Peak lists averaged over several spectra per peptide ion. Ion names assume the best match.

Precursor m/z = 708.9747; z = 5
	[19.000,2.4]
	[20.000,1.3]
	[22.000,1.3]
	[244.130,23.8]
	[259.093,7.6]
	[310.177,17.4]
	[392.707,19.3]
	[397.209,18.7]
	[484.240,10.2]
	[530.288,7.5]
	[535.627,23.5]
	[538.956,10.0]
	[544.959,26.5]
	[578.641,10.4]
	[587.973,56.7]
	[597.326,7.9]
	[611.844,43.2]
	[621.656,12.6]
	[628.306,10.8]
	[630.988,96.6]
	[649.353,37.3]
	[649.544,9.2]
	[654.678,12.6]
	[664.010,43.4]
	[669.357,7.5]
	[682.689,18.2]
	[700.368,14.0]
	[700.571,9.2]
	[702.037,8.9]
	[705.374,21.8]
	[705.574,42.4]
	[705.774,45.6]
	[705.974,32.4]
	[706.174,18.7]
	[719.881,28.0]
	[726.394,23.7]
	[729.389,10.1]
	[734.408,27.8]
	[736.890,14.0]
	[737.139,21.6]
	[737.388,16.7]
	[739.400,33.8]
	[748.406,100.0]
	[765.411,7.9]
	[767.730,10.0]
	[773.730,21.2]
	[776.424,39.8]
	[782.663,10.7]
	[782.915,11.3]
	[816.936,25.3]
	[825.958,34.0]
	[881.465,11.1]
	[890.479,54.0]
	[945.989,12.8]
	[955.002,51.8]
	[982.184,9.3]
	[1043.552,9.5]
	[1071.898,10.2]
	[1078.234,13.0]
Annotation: [(310.177, "y2 +YK"), (397.209, "y3 +S"), (484.240, "y4 +S"), (597.326, "y5 +L"), (611.844, "y10 2+"), (669.357, "y11 2+ +D"), (719.881, "y12 2+ +T"), (776.424, "y13 2+ +I"), (825.958, "y14 2+ +V"), (890.479, "y15 2+ +E"), (955.002, "y16 2+ +E"), (682.689, "y17 3+ +H"), (767.730, "y20 3+ +GPT"), (628.306, "b6"), (392.707, "b7 2+ +R"), (881.465, "b8 +P"), (649.353, "b12 2+"), (748.406, "b14 2+ +PT"), (816.936, "b15 2+ +H"), (544.959, "b15 3+"), (587.973, "b16 3+ +E"), (630.988, "b17 3+ +E"), (664.010, "b18 3+ +V"), (773.730, "b21 3+ +ITD"), (982.184, "b26 3+"), (739.400, "b14-H2O 2+"), (705.374, "p-H2O 5+"), (705.574, "p-NH3 5+"), (259.093, "int(EE)"), (705.774, "p-NH3 5+ isotope"), (705.974, "p-NH3 5+ 2nd isotope"), (706.174, "p-NH3 5+ 3rd isotope")]
Top hit: IADRGDRPFVLGPTHEEVITDLIRNELSSYK
Posterior probability: 0.99
Alternative assignments: none
Mods: none
Backbone bonds with an ion: 17 of 30

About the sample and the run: Source species: Escherichia coli. Dissociation method: HCD.